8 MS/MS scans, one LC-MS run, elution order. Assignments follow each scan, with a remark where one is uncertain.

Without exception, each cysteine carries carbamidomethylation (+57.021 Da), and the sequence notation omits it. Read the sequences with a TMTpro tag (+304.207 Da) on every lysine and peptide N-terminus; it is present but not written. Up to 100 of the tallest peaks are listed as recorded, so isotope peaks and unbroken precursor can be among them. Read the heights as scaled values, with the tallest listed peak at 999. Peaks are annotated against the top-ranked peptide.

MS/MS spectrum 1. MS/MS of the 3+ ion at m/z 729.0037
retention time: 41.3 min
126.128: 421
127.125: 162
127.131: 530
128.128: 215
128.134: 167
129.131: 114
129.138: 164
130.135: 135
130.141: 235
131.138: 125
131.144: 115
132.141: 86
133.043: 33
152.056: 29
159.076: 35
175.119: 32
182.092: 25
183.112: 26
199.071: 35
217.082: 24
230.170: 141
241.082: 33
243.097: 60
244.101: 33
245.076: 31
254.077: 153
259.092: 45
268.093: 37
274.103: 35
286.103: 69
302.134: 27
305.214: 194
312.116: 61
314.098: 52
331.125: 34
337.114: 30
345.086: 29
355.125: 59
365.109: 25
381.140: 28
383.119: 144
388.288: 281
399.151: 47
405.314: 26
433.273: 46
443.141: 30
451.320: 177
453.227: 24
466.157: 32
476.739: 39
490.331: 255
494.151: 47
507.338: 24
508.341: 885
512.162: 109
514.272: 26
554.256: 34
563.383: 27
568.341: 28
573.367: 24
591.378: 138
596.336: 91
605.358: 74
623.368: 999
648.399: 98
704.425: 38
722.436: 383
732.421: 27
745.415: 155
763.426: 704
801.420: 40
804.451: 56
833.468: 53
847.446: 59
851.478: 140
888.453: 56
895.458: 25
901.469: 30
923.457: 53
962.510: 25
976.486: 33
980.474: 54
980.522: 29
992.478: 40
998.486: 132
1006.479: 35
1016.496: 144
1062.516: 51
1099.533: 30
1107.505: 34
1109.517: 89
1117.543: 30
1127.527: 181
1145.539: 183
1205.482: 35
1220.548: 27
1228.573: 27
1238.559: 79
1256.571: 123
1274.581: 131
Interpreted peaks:
mz,ion
175.119,y1 +R
514.272,y4 +HTT
801.420,y7 +SSL
888.453,y8 +S
1062.516,y10 +SS
433.273,b2 +AG
596.336,b3 +Y
568.341,a3
305.214,cleaved tag
126.128,reporter ion
127.125,reporter ion
127.131,reporter ion
128.128,reporter ion
128.134,reporter ion
129.131,reporter ion
129.138,reporter ion
130.135,reporter ion
130.141,reporter ion
131.138,reporter ion
131.144,reporter ion
132.141,reporter ion
ID: AGYTT(ph)DESSSSSLHTTR with an M+1 precursor, outside chance, 25%; else AGYT(ph)TDESSSSSLHTTR with an M+1 precursor, outside chance, 20%; else something else, uncertain, 55%
Localization is not certain.

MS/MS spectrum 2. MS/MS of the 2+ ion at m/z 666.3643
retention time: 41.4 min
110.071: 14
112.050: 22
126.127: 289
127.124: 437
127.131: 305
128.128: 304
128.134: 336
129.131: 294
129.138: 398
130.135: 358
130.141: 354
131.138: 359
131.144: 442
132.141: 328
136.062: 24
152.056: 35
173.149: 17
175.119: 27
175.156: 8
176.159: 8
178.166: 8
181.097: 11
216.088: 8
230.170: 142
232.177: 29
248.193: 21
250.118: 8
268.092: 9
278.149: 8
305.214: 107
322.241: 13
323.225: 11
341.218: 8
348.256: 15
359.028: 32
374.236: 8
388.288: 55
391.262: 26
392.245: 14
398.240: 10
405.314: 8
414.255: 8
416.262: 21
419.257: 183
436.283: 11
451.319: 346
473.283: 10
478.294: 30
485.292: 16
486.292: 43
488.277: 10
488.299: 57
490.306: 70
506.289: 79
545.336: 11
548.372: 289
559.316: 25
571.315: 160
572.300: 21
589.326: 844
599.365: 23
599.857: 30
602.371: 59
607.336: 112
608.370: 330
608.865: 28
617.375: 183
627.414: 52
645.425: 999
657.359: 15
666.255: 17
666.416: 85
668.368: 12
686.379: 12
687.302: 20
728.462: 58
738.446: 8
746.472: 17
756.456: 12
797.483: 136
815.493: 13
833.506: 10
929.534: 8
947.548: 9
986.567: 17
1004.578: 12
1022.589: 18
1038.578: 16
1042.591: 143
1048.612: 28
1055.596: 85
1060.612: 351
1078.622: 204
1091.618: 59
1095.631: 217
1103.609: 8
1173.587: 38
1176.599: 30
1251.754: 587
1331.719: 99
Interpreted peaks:
mz,ion
548.372,y2 +KP
645.425,y3 +P
419.257,b2 +GG
506.289,b3 +S
687.302,b4 +T(ph)
627.414,y3-H2O
728.462,y4-H3PO4
815.493,y5-H3PO4
488.277,b3-H2O
589.326,b4-H3PO4
686.379,b5-H3PO4
391.262,a2
478.294,a3
617.375,precursor-H3PO4 2+
657.359,precursor-H2O 2+
1331.719,precursor
305.214,cleaved tag
126.127,reporter ion
127.124,reporter ion
127.131,reporter ion
128.128,reporter ion
128.134,reporter ion
129.131,reporter ion
129.138,reporter ion
130.135,reporter ion
130.141,reporter ion
131.138,reporter ion
131.144,reporter ion
132.141,reporter ion
ID: GGST(ph)PKP, probable, 90%
Backbone bonds with an ion: 4 of 6 | Protein's organism: Mus musculus

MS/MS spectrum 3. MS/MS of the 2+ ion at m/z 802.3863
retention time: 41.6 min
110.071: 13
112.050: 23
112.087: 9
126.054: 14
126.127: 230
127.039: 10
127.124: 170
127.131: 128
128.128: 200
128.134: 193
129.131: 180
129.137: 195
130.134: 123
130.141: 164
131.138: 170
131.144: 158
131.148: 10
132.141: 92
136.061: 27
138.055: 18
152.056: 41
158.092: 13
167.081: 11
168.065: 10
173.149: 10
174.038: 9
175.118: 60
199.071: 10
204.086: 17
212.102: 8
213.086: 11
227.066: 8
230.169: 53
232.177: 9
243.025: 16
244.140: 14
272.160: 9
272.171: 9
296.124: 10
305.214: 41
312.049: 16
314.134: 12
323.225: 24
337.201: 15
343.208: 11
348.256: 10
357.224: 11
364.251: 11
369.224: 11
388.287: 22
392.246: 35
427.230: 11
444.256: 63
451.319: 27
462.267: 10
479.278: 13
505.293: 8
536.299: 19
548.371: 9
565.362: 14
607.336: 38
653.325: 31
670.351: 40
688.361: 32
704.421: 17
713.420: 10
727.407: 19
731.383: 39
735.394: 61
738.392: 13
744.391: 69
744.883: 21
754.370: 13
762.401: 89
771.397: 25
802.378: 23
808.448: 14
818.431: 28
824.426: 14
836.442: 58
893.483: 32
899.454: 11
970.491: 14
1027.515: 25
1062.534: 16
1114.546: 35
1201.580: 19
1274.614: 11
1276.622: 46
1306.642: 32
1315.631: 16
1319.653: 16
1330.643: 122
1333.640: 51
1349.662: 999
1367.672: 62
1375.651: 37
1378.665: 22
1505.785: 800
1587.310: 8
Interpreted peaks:
mz,ion
175.118,y1 +R
392.246,b1 +S
479.278,b2 +S
536.299,b3 +G
607.336,b4 +A
735.394,b5 +Q
836.442,b6 +T
1062.534,b8 +PE
158.092,y1-NH3
244.140,y2-H3PO4
357.224,y3-H3PO4
444.256,y4-H3PO4
670.351,y6-H3PO4
771.397,y7-H3PO4
899.454,y8-H3PO4
970.491,y9-H3PO4
1027.515,y10-H3PO4
1114.546,y11-H3PO4
818.431,b6-H2O
364.251,a1
808.448,a6
112.087,imm. R-NH3
305.214,cleaved tag
126.127,reporter ion
127.124,reporter ion
127.131,reporter ion
128.128,reporter ion
128.134,reporter ion
129.131,reporter ion
129.137,reporter ion
130.134,reporter ion
130.141,reporter ion
131.138,reporter ion
131.144,reporter ion
131.148,reporter ion
132.141,reporter ion
ID: SSGAQTPESLS(ph)R, probable, 95%
Backbone bonds with an ion: 8 of 11 | Protein's organism: Mus musculus

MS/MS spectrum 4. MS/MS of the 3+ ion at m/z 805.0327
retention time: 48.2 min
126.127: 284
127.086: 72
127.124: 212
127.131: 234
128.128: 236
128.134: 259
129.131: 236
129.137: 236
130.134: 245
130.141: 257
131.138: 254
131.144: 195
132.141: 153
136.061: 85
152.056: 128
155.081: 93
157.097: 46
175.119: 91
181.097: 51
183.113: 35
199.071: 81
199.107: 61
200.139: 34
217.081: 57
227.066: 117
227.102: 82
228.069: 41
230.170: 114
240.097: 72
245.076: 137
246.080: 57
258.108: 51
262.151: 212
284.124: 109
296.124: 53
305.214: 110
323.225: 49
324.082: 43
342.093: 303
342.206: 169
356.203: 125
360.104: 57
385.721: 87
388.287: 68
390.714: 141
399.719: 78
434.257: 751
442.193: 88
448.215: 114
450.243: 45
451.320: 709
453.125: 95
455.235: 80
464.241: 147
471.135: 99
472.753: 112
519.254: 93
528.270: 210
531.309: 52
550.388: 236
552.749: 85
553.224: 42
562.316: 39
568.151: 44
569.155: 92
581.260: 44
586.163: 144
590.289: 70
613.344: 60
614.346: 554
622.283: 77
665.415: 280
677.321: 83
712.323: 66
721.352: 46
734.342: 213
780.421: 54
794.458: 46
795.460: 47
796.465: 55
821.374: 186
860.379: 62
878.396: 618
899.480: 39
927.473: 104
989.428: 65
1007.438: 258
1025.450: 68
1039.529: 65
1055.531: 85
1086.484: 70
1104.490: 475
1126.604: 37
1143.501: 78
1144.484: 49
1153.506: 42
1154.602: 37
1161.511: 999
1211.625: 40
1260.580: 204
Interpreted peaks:
mz,ion
175.119,y1 +R
262.151,y2 +S
448.215,y4 +GE
519.254,y5 +A
590.289,y6 +A
677.321,y7 +S
734.342,y8 +G
821.374,y9 +S
878.396,y10 +G
1007.438,y11 +E
1104.490,y12 +P
552.749,y12 2+
1161.511,y13 +G
581.260,y13 2+
1260.580,y14 +V
434.257,b1 +E
531.309,b2 +P
712.323,b3 +T(ph)
1025.450,b6 +PSE
1153.506,b7 +Q
860.379,y10-H2O
989.428,y11-H2O
1086.484,y12-H2O
1143.501,y13-H2O
1144.484,y13-NH3
622.283,y14-NH3 2+
614.346,b3-H3PO4
927.473,b6-H3PO4
1055.531,b7-H3PO4
1154.602,b8-H3PO4
1211.625,b9-H3PO4
127.086,GP-CO internal
155.081,GP internal
157.097,VG internal
199.071,SE-H2O internal
199.107,PE-CO internal
217.081,SE internal
227.102,PE internal
240.097,EQ-H2O internal
258.108,EQ internal
284.124,GPE internal
442.193,PSEQ internal
305.214,cleaved tag
126.127,reporter ion
127.124,reporter ion
127.131,reporter ion
128.128,reporter ion
128.134,reporter ion
129.131,reporter ion
129.137,reporter ion
130.134,reporter ion
130.141,reporter ion
131.138,reporter ion
131.144,reporter ion
132.141,reporter ion
ID: EPT(ph)PSEQVGPEGSGSAAGESR, secure, 99%
Backbone bonds with an ion: 17 of 20 | Protein's organism: Mus musculus

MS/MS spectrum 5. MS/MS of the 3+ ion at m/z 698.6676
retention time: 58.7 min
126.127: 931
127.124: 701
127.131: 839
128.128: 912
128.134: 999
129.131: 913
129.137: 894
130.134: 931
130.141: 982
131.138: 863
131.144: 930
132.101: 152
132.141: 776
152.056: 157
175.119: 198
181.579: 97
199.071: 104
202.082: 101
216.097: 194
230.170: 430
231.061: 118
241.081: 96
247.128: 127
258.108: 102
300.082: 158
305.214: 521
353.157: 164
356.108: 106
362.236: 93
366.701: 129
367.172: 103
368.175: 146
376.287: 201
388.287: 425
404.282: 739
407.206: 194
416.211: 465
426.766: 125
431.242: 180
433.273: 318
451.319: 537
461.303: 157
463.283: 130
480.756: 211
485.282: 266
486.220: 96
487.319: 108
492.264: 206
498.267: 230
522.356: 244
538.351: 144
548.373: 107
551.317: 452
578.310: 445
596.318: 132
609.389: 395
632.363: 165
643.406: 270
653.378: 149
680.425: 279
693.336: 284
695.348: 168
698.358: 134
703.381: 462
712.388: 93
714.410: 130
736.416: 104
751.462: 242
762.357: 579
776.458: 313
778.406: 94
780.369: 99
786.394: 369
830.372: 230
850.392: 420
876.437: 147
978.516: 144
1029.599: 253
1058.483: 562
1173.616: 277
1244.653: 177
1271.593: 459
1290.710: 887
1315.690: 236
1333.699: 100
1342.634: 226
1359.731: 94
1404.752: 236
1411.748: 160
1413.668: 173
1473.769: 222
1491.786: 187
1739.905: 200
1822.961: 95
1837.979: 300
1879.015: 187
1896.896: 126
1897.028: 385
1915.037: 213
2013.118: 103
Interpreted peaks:
mz,ion
247.128,y2 +DL
362.236,b1 +G
463.283,b2 +T
578.310,b3 +D
693.336,b4 +D
695.348,b7 2+ +S(ph)PK
486.220,y4-H2O
762.357,b5-H3PO4
703.381,b8-H3PO4 2+
305.214,cleaved tag
126.127,reporter ion
127.124,reporter ion
127.131,reporter ion
128.128,reporter ion
128.134,reporter ion
129.131,reporter ion
129.137,reporter ion
130.134,reporter ion
130.141,reporter ion
131.138,reporter ion
131.144,reporter ion
132.141,reporter ion
ID: GTDDS(ph)PKNSQEDL, probable, 90%
Backbone bonds with an ion: 6 of 12

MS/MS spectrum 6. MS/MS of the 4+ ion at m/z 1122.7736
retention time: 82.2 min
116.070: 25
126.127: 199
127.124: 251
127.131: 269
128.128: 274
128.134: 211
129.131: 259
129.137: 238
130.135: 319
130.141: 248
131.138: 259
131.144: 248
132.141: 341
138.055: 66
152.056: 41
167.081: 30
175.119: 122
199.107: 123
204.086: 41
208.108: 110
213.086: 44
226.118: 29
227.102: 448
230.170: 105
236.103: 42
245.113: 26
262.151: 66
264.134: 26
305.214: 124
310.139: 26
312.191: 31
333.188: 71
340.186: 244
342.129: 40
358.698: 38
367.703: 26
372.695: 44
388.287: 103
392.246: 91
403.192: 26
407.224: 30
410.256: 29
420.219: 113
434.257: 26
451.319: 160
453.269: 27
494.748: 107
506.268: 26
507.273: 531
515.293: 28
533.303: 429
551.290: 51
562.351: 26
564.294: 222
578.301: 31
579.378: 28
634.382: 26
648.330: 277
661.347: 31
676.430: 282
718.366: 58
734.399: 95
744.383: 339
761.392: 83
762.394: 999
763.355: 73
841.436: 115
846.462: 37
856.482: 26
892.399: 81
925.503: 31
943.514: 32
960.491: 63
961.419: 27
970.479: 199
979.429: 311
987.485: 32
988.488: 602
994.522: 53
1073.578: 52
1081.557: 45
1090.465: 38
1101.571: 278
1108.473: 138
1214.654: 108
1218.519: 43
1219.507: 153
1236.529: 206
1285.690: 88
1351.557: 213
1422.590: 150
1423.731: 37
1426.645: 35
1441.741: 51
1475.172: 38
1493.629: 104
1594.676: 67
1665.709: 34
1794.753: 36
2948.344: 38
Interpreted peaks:
mz,ion
175.119,y1 +R
262.151,y2 +S
333.188,y3 +A
420.219,y4 +S
533.303,y5 +L
648.330,y6 +D
763.355,y7 +D
892.399,y8 +E
979.429,y9 +S
1108.473,y10 +E
1236.529,y11 +Q
1351.557,y12 +D
1422.590,y13 +A
1493.629,y14 +A
1594.676,y15 +T
1665.709,y16 +A
1794.753,y17 +E
1426.645,y24 2+
1475.172,y25 2+ +P
392.246,b1 +S
507.273,b2 +N(deam)
564.294,b3 +G
661.347,b4 +P
403.192,y4-NH3
515.293,y5-H2O
961.419,y9-H2O
1090.465,y10-H2O
1218.519,y11-H2O
1219.507,y11-NH3
744.383,b5-H3PO4
841.436,b6-H3PO4
970.479,b7-H3PO4
1441.741,b12-H3PO4
199.107,PE-CO internal
213.086,PD internal
227.102,PE internal
310.139,PPD internal
340.186,PEL internal
342.129,PDE internal
453.269,PELL internal
634.382,NKS internal
846.462,PDNKS internal
856.482,PPDNK internal
943.514,PPDNKS internal
305.214,cleaved tag
126.127,reporter ion
127.124,reporter ion
127.131,reporter ion
128.128,reporter ion
128.134,reporter ion
129.131,reporter ion
129.137,reporter ion
130.135,reporter ion
130.141,reporter ion
131.138,reporter ion
131.144,reporter ion
132.141,reporter ion
ID: SN(deam)GPT(ph)PELLASSPPDNKSPDEATAADQESEDDLSASR, probable, 90%
Backbone bonds with an ion: 23 of 36 | Protein's organism: Mus musculus

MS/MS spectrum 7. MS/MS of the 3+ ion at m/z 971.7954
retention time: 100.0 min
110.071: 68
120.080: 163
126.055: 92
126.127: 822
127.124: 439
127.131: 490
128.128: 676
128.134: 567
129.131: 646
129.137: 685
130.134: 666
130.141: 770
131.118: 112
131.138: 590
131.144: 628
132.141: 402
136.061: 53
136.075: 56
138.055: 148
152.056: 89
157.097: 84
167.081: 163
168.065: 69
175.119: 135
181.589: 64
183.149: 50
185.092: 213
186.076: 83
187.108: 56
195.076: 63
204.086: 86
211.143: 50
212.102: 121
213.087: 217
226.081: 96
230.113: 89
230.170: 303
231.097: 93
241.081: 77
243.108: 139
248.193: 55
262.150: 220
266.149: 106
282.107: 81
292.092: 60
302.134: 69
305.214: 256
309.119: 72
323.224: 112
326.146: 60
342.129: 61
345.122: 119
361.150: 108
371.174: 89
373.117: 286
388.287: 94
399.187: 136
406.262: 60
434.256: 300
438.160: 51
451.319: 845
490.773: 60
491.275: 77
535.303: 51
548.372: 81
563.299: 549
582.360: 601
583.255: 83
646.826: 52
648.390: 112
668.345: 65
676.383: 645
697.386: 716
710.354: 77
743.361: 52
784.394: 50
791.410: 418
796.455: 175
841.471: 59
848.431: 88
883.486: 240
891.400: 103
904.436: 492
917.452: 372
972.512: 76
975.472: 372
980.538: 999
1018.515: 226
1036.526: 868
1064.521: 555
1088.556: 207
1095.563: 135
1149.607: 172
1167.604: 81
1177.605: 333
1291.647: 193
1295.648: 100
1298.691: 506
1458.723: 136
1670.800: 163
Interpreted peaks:
mz,ion
451.319,y1 +K
582.360,y2 +M
697.386,y3 +D
796.455,y4 +V
883.486,y5 +S
980.538,y6 +P
490.773,y6 2+
1095.563,y7 +D
1295.648,y9 +EA
434.256,b1 +E
563.299,b2 +E
676.383,b3 +L
791.410,b4 +N(deam)
848.431,b5 +G
917.452,b6-H3PO4
1064.521,b7-H3PO4
1177.605,b8-H3PO4
1291.647,b9-H3PO4
406.262,a1
535.303,a2
648.390,a3
157.097,PS-CO internal
167.081,PS-H2O internal
185.092,PS internal
187.108,SV internal
212.102,QT-H2O internal
213.087,DP internal
230.113,QT internal
231.097,TE internal
243.108,NQ internal
302.134,TEA internal
399.187,DPSV internal
120.080,imm. F
305.214,cleaved tag
126.127,reporter ion
127.124,reporter ion
127.131,reporter ion
128.128,reporter ion
128.134,reporter ion
129.131,reporter ion
129.137,reporter ion
130.134,reporter ion
130.141,reporter ion
131.138,reporter ion
131.144,reporter ion
132.141,reporter ion
ID: EELN(deam)GS(ph)FLNQTEADPSVDMK, probable, 90%
Backbone bonds with an ion: 13 of 19 | Protein's organism: Mus musculus

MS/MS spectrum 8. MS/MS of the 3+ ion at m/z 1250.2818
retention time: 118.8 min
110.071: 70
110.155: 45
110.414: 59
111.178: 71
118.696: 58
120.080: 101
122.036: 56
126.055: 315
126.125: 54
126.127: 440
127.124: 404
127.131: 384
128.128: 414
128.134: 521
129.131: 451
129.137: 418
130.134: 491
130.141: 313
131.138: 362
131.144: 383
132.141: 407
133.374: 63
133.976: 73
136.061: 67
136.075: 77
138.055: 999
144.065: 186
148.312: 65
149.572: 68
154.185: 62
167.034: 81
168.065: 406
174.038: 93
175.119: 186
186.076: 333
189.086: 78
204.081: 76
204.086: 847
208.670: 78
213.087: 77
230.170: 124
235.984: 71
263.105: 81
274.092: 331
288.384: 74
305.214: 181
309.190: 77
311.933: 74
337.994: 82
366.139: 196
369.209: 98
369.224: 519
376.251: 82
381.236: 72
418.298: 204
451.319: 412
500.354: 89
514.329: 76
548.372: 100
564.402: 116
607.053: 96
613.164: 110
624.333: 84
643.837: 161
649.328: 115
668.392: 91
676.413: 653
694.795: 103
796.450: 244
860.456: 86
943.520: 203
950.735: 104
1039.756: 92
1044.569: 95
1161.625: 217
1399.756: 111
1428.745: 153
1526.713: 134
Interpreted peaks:
mz,ion
175.119,y1 +R
369.224,y3 +PP
676.413,y6 +PPL
1161.625,y11
1526.713,y14 +PTS(ph)
418.298,b1 +L
668.392,b3 +SY
796.450,b5 +GA
943.520,b6 +F
1044.569,b7 +T
1399.756,b10 +NQI
1428.745,y14-H3PO4
120.080,imm. F
136.075,imm. Y
305.214,cleaved tag
126.125,reporter ion
126.127,reporter ion
127.124,reporter ion
127.131,reporter ion
128.128,reporter ion
128.134,reporter ion
129.131,reporter ion
129.137,reporter ion
130.134,reporter ion
130.141,reporter ion
131.138,reporter ion
131.144,reporter ion
132.141,reporter ion
ID: LSYGAFTNQIFASTSTDLPTS(ph)PTSEAPPLPPR with an M+1 precursor, favoured, 80%; else LSYGAFTNQIFASTSTDLPT(ph)SPTSEAPPLPPR with an M+1 precursor, outside chance, 5%; else something else, outside chance, 15%
Localization is not certain.
Protein's organism: Mus musculus

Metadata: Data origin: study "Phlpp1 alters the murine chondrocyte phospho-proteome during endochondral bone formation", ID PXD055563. Sample origin: Mus musculus. Recorded for this sample: material: chondrocytes; extract: phosphopeptide enriched (Fe-NTA); fraction: 08. Proteolytic enzyme: trypsin. Analysis was carried out on Orbitrap Fusion Lumos.